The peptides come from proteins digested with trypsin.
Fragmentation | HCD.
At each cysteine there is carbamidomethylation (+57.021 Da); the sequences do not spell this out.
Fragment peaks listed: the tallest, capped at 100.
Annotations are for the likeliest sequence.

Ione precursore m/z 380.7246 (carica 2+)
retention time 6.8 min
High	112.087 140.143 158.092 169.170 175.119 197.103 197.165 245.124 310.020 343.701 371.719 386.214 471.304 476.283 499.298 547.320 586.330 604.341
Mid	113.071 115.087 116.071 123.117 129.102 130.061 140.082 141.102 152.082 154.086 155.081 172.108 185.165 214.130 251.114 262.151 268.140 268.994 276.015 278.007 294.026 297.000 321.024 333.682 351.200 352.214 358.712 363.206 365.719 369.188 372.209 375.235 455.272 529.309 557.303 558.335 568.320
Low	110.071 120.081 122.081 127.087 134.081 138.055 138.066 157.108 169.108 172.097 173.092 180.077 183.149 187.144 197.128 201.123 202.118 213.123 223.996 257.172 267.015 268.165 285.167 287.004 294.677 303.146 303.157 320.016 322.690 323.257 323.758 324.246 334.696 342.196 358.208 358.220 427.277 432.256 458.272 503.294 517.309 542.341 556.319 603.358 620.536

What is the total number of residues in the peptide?
It contains 7 residues.

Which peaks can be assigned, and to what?
- 112.087: immonium R-NH3
- 155.081: int. AT-H2O
- 157.108: y1-H2O
- 158.092: y1-NH3
- 173.092: int. AT
- 175.119: y1
- 197.103: b2-NH3
- 201.123: int. IS
- 214.130: b2
- 245.124: y2-NH3
- 257.172: a3
- 262.151: y2
- 268.140: b3-NH3
- 285.167: b3
- 343.701: y6-NH3^2+
- 352.214: y6^2+
- 358.208: y3-NH3
- 358.220: a4
- 369.188: b4-NH3
- 371.719: parent-H2O^2+
- 372.209: parent-NH3^2+
- 375.235: y3
- 386.214: b4
- 458.272: y4-H2O
- 471.304: a5
- 476.283: y4
- 499.298: b5
- 529.309: y5-H2O
- 547.320: y5
- 558.335: a6
- 568.320: b6-H2O
- 586.330: b6

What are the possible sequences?
GRATISR
Posterior probability: 90%